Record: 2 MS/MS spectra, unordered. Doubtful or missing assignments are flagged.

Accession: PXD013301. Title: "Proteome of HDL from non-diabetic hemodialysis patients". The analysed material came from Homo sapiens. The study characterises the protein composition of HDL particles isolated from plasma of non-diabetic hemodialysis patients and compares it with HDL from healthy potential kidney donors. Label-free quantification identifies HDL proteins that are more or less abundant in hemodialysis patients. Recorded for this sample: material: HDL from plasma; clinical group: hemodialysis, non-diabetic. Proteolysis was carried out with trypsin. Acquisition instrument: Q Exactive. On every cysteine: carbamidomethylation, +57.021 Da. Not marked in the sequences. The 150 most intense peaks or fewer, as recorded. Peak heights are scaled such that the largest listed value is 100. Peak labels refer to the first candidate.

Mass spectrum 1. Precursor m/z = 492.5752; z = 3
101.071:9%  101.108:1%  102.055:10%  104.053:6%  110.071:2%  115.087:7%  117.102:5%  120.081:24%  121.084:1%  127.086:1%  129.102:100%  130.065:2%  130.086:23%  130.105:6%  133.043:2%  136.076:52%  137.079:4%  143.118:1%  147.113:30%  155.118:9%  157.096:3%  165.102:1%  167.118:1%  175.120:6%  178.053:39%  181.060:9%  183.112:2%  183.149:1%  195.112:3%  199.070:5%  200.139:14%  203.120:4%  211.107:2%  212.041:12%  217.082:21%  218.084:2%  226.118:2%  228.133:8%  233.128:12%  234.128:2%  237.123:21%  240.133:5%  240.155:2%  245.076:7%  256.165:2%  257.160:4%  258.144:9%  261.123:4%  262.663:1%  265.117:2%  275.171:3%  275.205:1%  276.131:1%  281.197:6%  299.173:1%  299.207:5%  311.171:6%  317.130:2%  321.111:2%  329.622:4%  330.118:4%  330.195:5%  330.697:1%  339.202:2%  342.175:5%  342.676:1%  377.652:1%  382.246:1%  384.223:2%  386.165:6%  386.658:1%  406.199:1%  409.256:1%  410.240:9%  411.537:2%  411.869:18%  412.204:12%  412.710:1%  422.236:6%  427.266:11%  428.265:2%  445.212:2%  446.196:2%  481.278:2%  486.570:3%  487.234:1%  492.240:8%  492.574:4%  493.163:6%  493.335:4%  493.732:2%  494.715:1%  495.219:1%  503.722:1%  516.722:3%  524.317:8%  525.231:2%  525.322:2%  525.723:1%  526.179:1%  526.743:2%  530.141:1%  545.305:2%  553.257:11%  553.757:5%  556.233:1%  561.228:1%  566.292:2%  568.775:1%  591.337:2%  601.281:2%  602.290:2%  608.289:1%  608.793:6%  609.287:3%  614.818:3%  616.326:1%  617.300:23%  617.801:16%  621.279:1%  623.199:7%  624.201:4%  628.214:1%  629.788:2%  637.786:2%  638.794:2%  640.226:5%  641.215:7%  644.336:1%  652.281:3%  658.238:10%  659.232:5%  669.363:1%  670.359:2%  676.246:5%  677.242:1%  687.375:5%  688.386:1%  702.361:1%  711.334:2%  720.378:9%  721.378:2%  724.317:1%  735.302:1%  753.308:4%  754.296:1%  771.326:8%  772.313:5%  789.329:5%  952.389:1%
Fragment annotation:
101.071: immonium Q
101.108: immonium K
120.081: immonium F
121.084: immonium F iso1
129.102: y1-H2O
130.086: y1-NH3
130.105: y1-H2O iso1
136.076: immonium Y
137.079: immonium Y iso1
147.113: y1
183.112: b2-NH3
200.139: b2
257.160: y2-H2O
258.144: y2-NH3
262.663: b5^2
275.171: y2
281.197: b3-H2O
299.207: b3
329.622: y5-H2O^2
330.118: y5-NH3^2
386.165: y6-H2O^2
386.658: y6-NH3^2
409.256: b4-H2O
410.240: b4-NH3
422.236: y3
427.266: b4
428.265: b4 iso1
486.570: parent-H2O^3
492.574: parent^3
516.722: y8-NH3^2
524.317: b5
525.231: y8^2
525.322: b5 iso1
561.228: y4
601.281: b10^2
629.788: y10-H2O^2
638.794: y10^2
658.238: y5-H2O
659.232: y5-NH3
669.363: b6-H2O
670.359: b6-NH3
676.246: y5
687.375: b6
771.326: y6-H2O
772.313: y6-NH3
789.329: y6
952.389: y7
Candidates, best first:
1. AKVQPYLDDFQK and an aluminium ion in place of three protons (+23.958 Da), position not fixed by the fragments (0.90)

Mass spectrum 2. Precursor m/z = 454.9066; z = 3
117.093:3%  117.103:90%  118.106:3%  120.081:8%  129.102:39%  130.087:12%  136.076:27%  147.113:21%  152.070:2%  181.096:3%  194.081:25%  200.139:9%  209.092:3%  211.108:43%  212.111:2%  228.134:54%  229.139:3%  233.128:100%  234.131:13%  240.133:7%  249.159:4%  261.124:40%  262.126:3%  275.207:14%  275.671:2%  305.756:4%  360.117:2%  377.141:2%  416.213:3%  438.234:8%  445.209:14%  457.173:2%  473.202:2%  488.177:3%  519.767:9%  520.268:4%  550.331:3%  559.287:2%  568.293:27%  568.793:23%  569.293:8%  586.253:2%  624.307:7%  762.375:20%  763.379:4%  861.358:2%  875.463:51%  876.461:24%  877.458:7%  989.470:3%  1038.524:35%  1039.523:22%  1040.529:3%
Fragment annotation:
120.081: immonium F
129.102: y1-H2O
130.087: y1-NH3
136.076: immonium Y
147.113: y1
200.139: a2
211.108: b2-NH3
212.111: b2-NH3 iso1
228.134: b2
229.139: b2 iso1
233.128: int. PY-CO
234.131: int. PY-CO iso1
261.124: int. PY
262.126: int. PY iso1
275.207: y2
275.671: y4^2
360.117: int. D(-18.01)DF
438.234: y7^2
473.202: int. LD(-18.01)DF
488.177: int. D(-18.01)DFQ
519.767: y8^2
520.268: y8^2 iso1
550.331: y4
559.287: y9-H2O^2
568.293: y9^2
568.793: y9^2 iso1
569.293: y9^2 iso2
586.253: int. PYLD(-18.01)D
762.375: y6
763.379: y6 iso1
875.463: y7
876.461: y7 iso1
877.458: y7 iso2
1038.524: y8
1039.523: y8 iso1
1040.529: y8 iso2
Candidates, best first:
1. VQPYLD(-18.01)DFQKK (0.45)
2. VQPYLDD(-18.01)FQKK (0.45)